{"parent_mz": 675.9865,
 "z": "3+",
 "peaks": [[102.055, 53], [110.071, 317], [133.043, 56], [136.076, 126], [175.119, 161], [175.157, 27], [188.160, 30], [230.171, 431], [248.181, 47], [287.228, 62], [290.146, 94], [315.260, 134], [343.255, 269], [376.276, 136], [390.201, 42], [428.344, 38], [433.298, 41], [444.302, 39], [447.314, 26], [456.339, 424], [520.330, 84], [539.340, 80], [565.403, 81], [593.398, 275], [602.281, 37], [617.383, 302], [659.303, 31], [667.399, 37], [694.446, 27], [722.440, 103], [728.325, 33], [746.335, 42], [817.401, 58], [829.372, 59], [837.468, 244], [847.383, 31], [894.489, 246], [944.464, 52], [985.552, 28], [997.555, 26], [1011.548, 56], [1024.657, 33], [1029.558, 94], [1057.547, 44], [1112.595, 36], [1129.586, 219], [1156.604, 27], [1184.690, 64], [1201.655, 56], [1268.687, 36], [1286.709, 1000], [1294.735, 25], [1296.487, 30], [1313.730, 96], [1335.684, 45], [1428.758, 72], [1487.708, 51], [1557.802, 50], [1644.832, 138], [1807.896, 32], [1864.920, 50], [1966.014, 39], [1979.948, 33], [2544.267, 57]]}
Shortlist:
1. [TMT6plex]-C[Carbamidomethyl]PDGSTC[Carbamidomethyl]C[Carbamidomethyl]ELPSGK[TMT6plex] [90%]
Mods: a TMT 6/10/11-plex tag on the N-terminus, carbamidomethylation on C1, carbamidomethylation on C7, carbamidomethylation on C8 and a TMT 6/10/11-plex tag on K14 | Calculated mass: 2024.9371 Da | Precursor mass error: +0.3 ppm | Intensity explained: 21% | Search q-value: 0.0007 | Protein: Progranulin (GRN, P28799) | Residues: 215-228 | Species: Homo sapiens | Observed mass: 2024.938 Da
Peak assignments: {"102.06": "imm(E)", "133.04": "imm(C(cam))", "230.17": "intact tag", "376.28": "y1", "390.20": "b1", "433.30": "y2", "520.33": "y3", "602.28": "b3", "617.38": "y4", "659.30": "b4", "728.33": "b5-H2O", "746.34": "b5", "829.37": "b6-H2O", "847.38": "b6", "1296.49": "b9"}

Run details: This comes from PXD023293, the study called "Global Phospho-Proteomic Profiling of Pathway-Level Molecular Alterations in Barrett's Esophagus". Organism: Homo sapiens. Experimental condition: material: esophageal biopsy; multiplexed: Barrett's esophagus, paired adjacent normal and non-Barrett's control biopsies. The digest was prepared with trypsin. MS instrument: Q Exactive HF-X. Peaks come from MaxQuant's processed lists, in which most multiply charged fragments are given as 1+.